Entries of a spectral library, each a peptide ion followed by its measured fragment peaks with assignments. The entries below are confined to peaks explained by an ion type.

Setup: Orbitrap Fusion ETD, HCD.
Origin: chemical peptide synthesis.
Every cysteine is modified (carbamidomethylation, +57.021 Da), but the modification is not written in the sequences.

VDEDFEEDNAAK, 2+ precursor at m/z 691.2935
-----
102.055 <105> [E immonium]
120.081 <205> [F immonium]
129.102 <174> [y(1)-H2O]
130.086 <62> [y(1)-NH3]
147.113 <190> [y(1)]
187.108 <492> [a(2)]
215.103 <999> [b(2)]
217.082 <128> [internal-DE-CO]
218.150 <168> [y(2)]
227.067 <65> [internal-DE-H2O]
235.108 <60> [internal-DF-CO]
245.077 <373> [internal-DE]
263.103 <57> [internal-DF]
277.117 <94> [internal-FE]
289.188 <102> [y(3)]
326.134 <45> [b(3)-H2O]
342.094 <52> [internal-DED-H2O]
344.145 <181> [b(3)]
360.104 <380> [internal-DED]
374.134 <63> [internal-EDF-H2O]
392.145 <56> [internal-EDF]
403.229 <252> [y(4)]
406.160 <45> [internal-FEE]
441.159 <97> [b(4)-H2O]
459.172 <250> [b(4)]
462.208 <57> [y(8)++]
507.171 <79> [internal-DEDF]
518.257 <337> [y(5)]
521.192 <45> [internal-EDFE]
578.245 <54> [a(5)]
606.239 <44> [b(5)]
629.289 <73> [y(6)-H2O]
647.298 <583> [y(6)]
758.332 <104> [y(7)-H2O]
759.321 <82> [y(7)-NH3]
776.343 <807> [y(7)]
923.412 <723> [y(8)]
1020.421 <48> [y(9)-H2O]
1021.413 <65> [y(9)-NH3]
1038.439 <668> [y(9)]
1149.472 <132> [y(10)-H2O]
1167.481 <439> [y(10)]
1264.492 <51> [y(11)-H2O]
1282.507 <413> [y(11)]
-----
ID confidence: 99%